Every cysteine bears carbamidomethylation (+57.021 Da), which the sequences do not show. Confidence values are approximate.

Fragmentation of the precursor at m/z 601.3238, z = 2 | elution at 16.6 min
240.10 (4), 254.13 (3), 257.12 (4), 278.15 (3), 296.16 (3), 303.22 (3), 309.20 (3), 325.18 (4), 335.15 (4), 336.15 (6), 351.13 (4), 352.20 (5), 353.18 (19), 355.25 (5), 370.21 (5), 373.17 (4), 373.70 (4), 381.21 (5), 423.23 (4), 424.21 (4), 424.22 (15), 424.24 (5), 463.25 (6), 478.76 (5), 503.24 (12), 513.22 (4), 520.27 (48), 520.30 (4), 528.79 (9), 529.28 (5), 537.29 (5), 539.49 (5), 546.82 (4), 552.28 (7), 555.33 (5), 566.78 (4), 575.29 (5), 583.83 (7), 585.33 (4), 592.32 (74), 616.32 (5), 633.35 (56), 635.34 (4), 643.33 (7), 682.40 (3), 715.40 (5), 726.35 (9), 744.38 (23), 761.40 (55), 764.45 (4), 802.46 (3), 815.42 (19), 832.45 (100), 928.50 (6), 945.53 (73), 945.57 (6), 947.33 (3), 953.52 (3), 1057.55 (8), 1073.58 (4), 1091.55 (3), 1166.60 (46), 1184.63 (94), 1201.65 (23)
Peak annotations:
  240.10 b2-NH3
  257.12 b2
  335.15 y2
  352.20 b3-H2O
  353.18 b3-NH3
  370.21 b3
  381.21 y6^2+
  423.23 b4-H2O
  424.22 b4-NH3
  463.25 y3
  503.24 y4-NH3
  520.27 y4
  528.79 y9-NH3^2+
  537.29 y9^2+
  552.28 b5-NH3
  592.32 precursor-H2O^2+
  616.32 y5-NH3
  633.35 y5
  682.40 b6
  744.38 y6-NH3
  761.40 y6
  815.42 y7-NH3
  832.45 y7
  928.50 y8-NH3
  945.53 y8
  1073.58 y9
  1201.65 precursor
Putative peptide: QQLAQLGKCR, 0.99
Modified residues: only the fixed ones; Molecular formula: C49H88N18O15S; Mass error: -5.6 ppm; Explained intensity: 67%; Cleavages seen: 8 of 9; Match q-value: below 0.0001; From protein: Ketol-acid reductoisomerase (NADP(+)) (ilvC, P58256); Organism: Escherichia coli; Neutral mass: 1200.633 Da; Residues the ladder does not order: C9-R10

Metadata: Organisms in this study: Saccharomyces cerevisiae and Escherichia coli str. K-12 substr. W3110. Recorded for this sample: extract: newly synthesised protein eluate (amino acid-blocked streptavidin beads). Proteins were digested with trypsin. Spectra were acquired on Bruker Daltonics timsTOF series.